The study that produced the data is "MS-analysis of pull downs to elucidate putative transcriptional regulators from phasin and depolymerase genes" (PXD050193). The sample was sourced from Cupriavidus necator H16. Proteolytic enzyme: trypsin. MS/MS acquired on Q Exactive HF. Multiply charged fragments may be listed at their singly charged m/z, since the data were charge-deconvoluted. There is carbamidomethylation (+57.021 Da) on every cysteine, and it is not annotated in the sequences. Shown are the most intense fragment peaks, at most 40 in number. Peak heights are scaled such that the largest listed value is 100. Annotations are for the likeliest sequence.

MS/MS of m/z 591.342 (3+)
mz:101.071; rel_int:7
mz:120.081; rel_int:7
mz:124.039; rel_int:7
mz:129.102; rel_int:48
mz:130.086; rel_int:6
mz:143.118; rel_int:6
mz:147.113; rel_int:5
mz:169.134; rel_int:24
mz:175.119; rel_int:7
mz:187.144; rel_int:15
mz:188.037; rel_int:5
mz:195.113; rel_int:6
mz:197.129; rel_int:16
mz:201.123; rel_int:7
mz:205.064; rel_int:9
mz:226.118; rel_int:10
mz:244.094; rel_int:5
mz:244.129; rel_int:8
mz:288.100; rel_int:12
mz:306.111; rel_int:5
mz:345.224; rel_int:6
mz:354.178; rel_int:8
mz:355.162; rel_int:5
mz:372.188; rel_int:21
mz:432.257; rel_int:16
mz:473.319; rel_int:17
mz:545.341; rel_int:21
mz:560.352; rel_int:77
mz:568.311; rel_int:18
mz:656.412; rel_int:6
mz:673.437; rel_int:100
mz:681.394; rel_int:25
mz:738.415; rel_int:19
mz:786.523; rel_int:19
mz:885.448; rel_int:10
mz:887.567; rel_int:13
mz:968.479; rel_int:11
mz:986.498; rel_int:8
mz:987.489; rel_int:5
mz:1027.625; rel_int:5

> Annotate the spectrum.
y1 147.113, y4 473.319, y5 560.352, y6 673.437, y7 786.523, y8 887.567, b2 244.129, b3 372.188, b5 568.311, b6 681.394, b7 738.415, b8 885.448, b9 986.498, y1-H2O 129.102, y1-NH3 130.086, y6-NH3 656.412, y10-CH4SO 1027.625, b2-H2O 226.118, b3-H2O 354.178, b3-NH3 355.162, b9-H2O 968.479, internal PV-CO 169.134, internal PV 197.129, internal LS 201.123, internal GM(ox) 205.064, internal DQ 244.094, internal GM(ox)T-H2O 288.100, internal GM(ox)T 306.111, Imm-Q 101.071

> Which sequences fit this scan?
{"KDQPVIGM(ox)TILSGLRK": "99%"}

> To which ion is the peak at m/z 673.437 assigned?
m/z 673.437, ion y6, the last 6 residues (LSGLRK), charge 1+.

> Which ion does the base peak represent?
Assignment for m/z 673.437: y6, i.e. the last 6 residues (LSGLRK), charge 1+.

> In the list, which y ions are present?
y1, y4, y5, y6, y7 and y8.

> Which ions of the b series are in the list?
b2, b3, b5, b6, b7, b8 and b9.